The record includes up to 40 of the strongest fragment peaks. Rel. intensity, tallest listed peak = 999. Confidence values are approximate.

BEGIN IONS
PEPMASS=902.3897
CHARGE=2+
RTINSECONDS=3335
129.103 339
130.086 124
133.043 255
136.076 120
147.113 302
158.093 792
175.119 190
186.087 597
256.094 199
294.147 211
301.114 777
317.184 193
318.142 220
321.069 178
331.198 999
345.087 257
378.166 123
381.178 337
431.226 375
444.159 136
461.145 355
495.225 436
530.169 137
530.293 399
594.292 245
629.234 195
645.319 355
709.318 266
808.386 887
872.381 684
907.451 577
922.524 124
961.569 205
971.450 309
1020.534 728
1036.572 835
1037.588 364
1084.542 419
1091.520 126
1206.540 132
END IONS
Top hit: [+57.0215]-GADC[+57.0215]C[+57.0215]VLVYDVNSM[+15.9949]K (0.70); or none of these (0.30)
Ion assignments:
- y1-H2O, 129.103
- y1-NH3, 130.086
- C(cam) immonium, 133.043
- Y immonium, 136.076
- y1, 147.113
- a2, 158.093
- b2, 186.087
- y2, 294.147
- b3, 301.114
- y3-CH4SO, 317.184
- int. C[+57.0215]C[+57.0215], 321.069
- int. VYD, 378.166
- y3, 381.178
- y4-CH4SO, 431.226
- b4, 461.145
- y4, 495.225
- y5-CH4SO, 530.293
- y5, 594.292
- y6-CH4SO, 645.319
- y6, 709.318
- y7-CH4SO, 808.386
- y7, 872.381
- y8-CH4SO, 907.451
- y8, 971.450
- y9-CH4SO, 1020.534
- y9, 1084.542

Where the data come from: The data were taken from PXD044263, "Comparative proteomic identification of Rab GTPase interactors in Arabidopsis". The sample derives from Arabidopsis thaliana. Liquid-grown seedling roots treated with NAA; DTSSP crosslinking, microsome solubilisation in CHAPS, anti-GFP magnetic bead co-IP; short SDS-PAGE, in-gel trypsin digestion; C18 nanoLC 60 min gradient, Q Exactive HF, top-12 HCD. The sample: strain: Col-0; material: roots; treatment: naphthyl acetic acid; dose: 5 µM; time: 3 days after treatment (17 days growth); medium: 0.3x Murashige and Skoog, 1% sucrose, liquid; extract: anti-GFP co-immunoprecipitation of crosslinked microsomes. Protease for the digest: trypsin.